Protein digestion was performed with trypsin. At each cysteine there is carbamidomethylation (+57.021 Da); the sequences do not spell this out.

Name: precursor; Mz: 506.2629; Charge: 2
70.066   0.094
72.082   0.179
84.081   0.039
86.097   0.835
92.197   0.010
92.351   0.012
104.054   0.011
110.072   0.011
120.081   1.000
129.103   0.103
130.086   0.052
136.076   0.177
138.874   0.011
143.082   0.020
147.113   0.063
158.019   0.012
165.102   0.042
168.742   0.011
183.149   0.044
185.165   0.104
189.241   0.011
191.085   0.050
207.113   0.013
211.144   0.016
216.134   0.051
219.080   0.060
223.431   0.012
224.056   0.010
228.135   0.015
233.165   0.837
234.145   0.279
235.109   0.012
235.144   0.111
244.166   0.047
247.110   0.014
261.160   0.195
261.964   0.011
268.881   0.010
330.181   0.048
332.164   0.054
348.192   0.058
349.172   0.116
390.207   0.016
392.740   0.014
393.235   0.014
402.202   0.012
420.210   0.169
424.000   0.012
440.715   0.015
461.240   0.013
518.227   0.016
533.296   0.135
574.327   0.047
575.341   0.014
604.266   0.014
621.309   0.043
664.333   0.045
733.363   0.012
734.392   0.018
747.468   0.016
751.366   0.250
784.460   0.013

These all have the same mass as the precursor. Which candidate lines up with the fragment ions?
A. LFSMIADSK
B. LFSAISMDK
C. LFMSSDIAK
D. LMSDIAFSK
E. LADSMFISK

Answer: A (LFSMIADSK).

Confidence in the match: 0.99
Assigned peaks: 84.081 [imm K-NH3] | 86.097 [imm L/I] | 104.054 [imm M] | 120.081 [imm F] | 129.103 [y1-H2O] | 130.086 [y1-NH3] | 147.113 [y1] | 191.085 [SM-CO internal] | 207.113 [FS-CO internal] | 216.134 [y2-H2O] | 219.080 [SM internal] | 233.165 [a2] | 234.145 [y2] | 235.109 [FS internal] | 261.160 [b2] | 330.181 [b3-H2O] | 332.164 [SMI internal] | 348.192 [b3] | 349.172 [y3] | 402.202 [y4-H2O] | 420.210 [y4] | 440.715 [y8-H2O(2+)] | 533.296 [y5] | 664.333 [y6] | 733.363 [y7-H2O] | 751.366 [y7]
Likely also present: GHAIANGLPLIATNR (3+, m/z 506.62): 390.207 [y3] | 574.327 [y5] | 621.309 [b7] | 734.392 [b8]